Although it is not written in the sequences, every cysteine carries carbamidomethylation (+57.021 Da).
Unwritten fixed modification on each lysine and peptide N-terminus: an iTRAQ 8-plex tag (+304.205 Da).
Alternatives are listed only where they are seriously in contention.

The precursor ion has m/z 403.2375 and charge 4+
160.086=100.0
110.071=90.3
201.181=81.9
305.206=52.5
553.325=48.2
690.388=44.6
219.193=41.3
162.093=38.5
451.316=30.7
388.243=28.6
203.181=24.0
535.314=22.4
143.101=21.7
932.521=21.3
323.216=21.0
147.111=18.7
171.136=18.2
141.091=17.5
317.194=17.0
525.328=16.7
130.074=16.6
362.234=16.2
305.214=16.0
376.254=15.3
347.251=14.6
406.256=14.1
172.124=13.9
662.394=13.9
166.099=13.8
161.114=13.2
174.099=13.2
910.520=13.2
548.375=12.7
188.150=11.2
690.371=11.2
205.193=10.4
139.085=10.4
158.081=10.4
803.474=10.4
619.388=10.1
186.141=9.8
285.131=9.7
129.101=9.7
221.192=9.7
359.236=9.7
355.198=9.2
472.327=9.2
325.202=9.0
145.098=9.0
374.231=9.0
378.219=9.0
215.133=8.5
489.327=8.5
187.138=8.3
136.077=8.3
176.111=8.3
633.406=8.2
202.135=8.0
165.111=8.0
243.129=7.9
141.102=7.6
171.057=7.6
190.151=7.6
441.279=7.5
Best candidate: TFHIEEPK picked at isotope +1
Confidence: 90%
Competing matches: none close
Chemical formula: C60[13C]14H117N17[15N]2O20
Calculated mass: 1607.9133 Da
Intensity explained: 28%
Bonds covered: 7 of 7
Observed mass: 1608.921 Da (M+1 peak)
Order taken from the database: none
Explained peaks:
110.07,imm(H)
305.21,intact tag
406.26,b1
451.32,y1
525.33,a2
535.31,b2-H2O
548.38,y2
553.33,b2
662.39,a3
690.39,b3
803.47,b4
932.52,b5

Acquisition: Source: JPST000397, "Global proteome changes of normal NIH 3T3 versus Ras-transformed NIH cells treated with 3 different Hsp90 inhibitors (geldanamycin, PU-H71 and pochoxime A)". The sample analysed here came from Mus musculus. Sample details: material: cultured fibroblast cells; time: 24 h treatment; medium: DMEM with 10% fetal bovine serum; mixed in run: normal NIH-3T3 and Ras-transformed NIH-3T3 cells treated with vehicle (DMSO), geldanamycin, PU-H71 or pochoxime A. Peptides were produced with trypsin as the protease. Tandem mass spectra were obtained on TripleTOF 5600.